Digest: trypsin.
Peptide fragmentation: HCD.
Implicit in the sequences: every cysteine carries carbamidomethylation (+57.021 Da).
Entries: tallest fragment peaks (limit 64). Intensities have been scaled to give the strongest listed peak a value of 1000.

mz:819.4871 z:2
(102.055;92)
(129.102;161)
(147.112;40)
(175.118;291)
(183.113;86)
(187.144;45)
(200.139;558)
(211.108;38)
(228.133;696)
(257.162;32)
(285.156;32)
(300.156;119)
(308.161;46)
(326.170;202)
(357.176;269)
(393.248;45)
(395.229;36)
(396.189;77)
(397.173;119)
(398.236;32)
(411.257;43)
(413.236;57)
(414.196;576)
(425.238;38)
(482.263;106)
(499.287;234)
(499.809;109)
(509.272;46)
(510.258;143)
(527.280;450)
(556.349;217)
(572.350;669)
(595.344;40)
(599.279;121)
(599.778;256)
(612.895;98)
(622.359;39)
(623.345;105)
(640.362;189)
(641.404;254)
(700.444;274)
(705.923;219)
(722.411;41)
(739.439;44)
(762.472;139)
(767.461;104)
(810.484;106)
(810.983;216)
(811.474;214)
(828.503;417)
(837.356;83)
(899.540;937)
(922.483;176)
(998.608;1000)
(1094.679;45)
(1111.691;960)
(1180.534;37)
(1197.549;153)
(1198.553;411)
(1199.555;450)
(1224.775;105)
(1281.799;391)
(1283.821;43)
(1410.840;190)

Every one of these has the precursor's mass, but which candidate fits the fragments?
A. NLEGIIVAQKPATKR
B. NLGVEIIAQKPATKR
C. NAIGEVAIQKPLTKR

Candidate A. Totals of matched b and y ions: 22 for A, 12 for B and 2 for C.

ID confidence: 0.99
Identified fragments: 102.055 -> imm(E) | 175.118 -> y1 | 200.139 -> a2 | 211.108 -> b2-NH3 | 228.133 -> b2 | 257.162 -> int(QK) | 300.156 -> int(LEG) | 357.176 -> b3 | 396.189 -> b4-H2O | 397.173 -> b4-NH3 | 398.236 -> int(KPAT) | 413.236 -> int(LEGI) | 414.196 -> b4 | 499.287 -> a5 | 499.809 -> y9 2+ | 509.272 -> b5-H2O | 510.258 -> b5-NH3 | 527.280 -> b5 | 556.349 -> y10 2+ | 572.350 -> y5 | 612.895 -> y11 2+ | 622.359 -> b6-H2O | 640.362 -> b6 | 641.404 -> y12 2+ | 700.444 -> y6 | 705.923 -> y13 2+ | 722.411 -> b7-NH3 | 739.439 -> b7 | 762.472 -> y14 2+ | 811.474 -> y7-NH3 | 828.503 -> y7 | 899.540 -> y8 | 998.608 -> y9 | 1111.691 -> y10 | 1224.775 -> y11 | 1281.799 -> y12 | 1410.840 -> y13